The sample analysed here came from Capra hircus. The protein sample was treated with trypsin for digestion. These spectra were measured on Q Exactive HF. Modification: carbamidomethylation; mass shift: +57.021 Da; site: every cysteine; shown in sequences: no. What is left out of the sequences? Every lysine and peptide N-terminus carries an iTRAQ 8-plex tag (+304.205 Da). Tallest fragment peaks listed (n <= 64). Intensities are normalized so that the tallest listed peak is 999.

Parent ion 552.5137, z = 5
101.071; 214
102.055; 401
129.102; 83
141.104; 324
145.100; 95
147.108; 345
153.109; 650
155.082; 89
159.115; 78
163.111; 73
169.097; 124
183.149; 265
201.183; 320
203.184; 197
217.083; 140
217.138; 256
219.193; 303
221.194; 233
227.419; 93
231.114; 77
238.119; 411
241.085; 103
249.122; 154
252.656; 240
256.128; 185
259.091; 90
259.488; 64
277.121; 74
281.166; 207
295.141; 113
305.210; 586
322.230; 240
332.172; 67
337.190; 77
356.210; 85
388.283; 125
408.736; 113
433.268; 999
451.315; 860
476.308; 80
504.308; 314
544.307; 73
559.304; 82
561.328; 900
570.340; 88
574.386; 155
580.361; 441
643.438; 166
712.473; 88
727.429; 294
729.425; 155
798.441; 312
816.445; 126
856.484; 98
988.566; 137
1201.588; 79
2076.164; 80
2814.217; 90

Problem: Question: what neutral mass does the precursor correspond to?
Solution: 2757.532 Da, calculated as (m/z − 1.00728) × 5.

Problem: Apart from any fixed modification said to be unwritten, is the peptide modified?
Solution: None.

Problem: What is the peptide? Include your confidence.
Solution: QAGPASVPLKSEEEFEK [99%]

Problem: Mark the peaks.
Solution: imm Q at 101.071, imm E at 102.055, int(PAS-H2O) at 238.119, int(PAS) at 256.128, tag ion at 305.210, b1 at 433.268, y1 at 451.315, a2 at 476.308, b2 at 504.308, b3-NH3 at 544.307, b3 at 561.328, y2 at 580.361, y3 at 727.429, b5 at 729.425, b6-H2O at 798.441, b6 at 816.445, y4 at 856.484, int(PLKSEE) at 988.566, y7 at 1201.588